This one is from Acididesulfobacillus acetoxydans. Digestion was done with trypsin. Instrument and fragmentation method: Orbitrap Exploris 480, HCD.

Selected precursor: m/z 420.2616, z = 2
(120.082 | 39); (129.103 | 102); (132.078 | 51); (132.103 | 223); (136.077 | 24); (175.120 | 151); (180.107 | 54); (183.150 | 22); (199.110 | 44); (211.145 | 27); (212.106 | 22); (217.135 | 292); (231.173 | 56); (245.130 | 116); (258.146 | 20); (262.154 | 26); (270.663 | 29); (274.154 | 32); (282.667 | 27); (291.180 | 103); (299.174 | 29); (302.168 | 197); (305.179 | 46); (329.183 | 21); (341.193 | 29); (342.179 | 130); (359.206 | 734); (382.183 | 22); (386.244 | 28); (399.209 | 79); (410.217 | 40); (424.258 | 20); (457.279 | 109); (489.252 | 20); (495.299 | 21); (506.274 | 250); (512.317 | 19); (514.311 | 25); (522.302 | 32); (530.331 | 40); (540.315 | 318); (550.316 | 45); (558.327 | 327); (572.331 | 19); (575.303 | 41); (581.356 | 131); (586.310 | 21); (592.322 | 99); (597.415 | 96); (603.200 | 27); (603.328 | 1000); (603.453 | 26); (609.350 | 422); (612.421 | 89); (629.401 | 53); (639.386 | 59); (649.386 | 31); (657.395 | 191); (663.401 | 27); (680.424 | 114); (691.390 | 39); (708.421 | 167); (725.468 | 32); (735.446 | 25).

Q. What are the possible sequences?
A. NQRPLVL
Confidence in the match: strong, 95%
Also possible: n/a

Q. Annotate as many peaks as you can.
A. 132.103 (y1+), 231.173 (y2+), 597.415 (y5+), 725.468 (y6+), 399.209 (b3+), 609.350 (b5+), 305.179 (b5++), 708.421 (b6+), 382.183 (b3-NH3+), 592.322 (b5-NH3+), 691.390 (b6-NH3+), 581.356 (a5+), 680.424 (a6+)